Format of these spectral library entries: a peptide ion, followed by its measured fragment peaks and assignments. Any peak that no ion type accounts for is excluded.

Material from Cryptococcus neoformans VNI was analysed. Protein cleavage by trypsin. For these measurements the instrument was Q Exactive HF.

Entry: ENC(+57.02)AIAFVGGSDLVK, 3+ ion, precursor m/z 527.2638
BEGIN PEAKS
60.045 = 1 "immonium S"
72.081 = 100 "immonium V"
74.060 = 2 "y1++"
84.045 = 3 "immonium E-H2O"
84.081 = 4 "immonium K-NH3"
86.097 = 54 "immonium L/I"
87.056 = 2 "immonium N"
88.040 = 1 "immonium D"
102.055 = 2 "a1+"
120.081 = 58 "immonium F"
129.102 = 10 "y1-H2O+"
130.086 = 2 "y1-NH3+"
133.043 = 1 "immonium C(cam)"
147.113 = 7 "y1+"
157.097 = 3 "VG internal"
185.164 = 3 "LV-CO internal"
191.118 = 2 "AF-CO internal"
201.123 = 4 "DL-CO internal"
213.160 = 2 "LV internal"
219.113 = 2 "AF internal"
219.149 = 6 "FV-CO internal"
229.118 = 1 "DL internal"
246.181 = 3 "y2+"
247.144 = 2 "FV internal"
301.166 = 6 "y6-NH3++"
317.109 = 1 "GGSD internal"
346.117 = 1 "NC(+57.02)A internal"
359.265 = 2 "y3+"
386.113 = 1 "b3-H2O+"
387.721 = 2 "y8++"
404.123 = 1 "b3+"
457.150 = 5 "b4-H2O+"
459.201 = 2 "NC(+57.02)AI internal"
475.161 = 2 "b4+"
570.234 = 2 "b5-H2O+"
588.246 = 2 "b5+"
618.345 = 6 "y6+"
641.269 = 3 "b6-H2O+"
642.258 = 3 "b6-NH3+"
659.281 = 7 "b6+"
675.366 = 31 "y7+"
774.432 = 3 "y8+"
806.351 = 2 "b7+"
END PEAKS
Match confidence: 99%

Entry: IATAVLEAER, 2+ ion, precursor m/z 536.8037
BEGIN PEAKS
72.081 = 35 "immonium V"
74.060 = 6 "immonium T"
84.045 = 5 "immonium E-H2O"
86.097 = 100 "immonium L/I"
102.055 = 3 "immonium E"
143.118 = 2 "AV-CO internal"
145.097 = 8 "AT-CO internal"
155.081 = 4 "AT-H2O internal"
157.133 = 45 "a2+"
171.113 = 2 "AV internal"
173.092 = 25 "AT internal"
175.119 = 10 "y1+"
185.128 = 61 "b2+"
185.165 = 5 "VL-CO internal"
213.160 = 3 "VL internal"
215.139 = 4 "LE-CO internal"
226.118 = 4 "ATA-H2O internal"
243.134 = 2 "LE internal"
244.129 = 2 "ATA internal"
254.150 = 4 "TAV-H2O internal"
268.165 = 9 "b3-H2O+"
272.159 = 10 "TAV internal"
284.197 = 2 "AVL internal"
286.175 = 19 "b3+"
304.161 = 4 "y2+"
329.218 = 2 "a4+"
339.202 = 19 "b4-H2O+"
343.197 = 10 "ATAV internal"
357.212 = 11 "b4+"
358.700 = 3 "y6++"
375.198 = 13 "y3+"
385.244 = 2 "TAVL internal"
428.286 = 4 "a5+"
435.737 = 15 "y8-H2O++"
438.270 = 9 "b5-H2O+"
444.741 = 5 "y8++"
456.281 = 10 "b5+"
471.255 = 9 "y9-H2O++"
504.240 = 26 "y4+"
527.798 = 17 "precursor-H2O++"
551.358 = 1 "b6-H2O+"
569.368 = 2 "b6+"
617.324 = 53 "y5+"
716.393 = 28 "y6+"
787.430 = 11 "y7+"
888.476 = 12 "y8+"
959.519 = 2 "y9+"
END PEAKS
Match confidence: 99%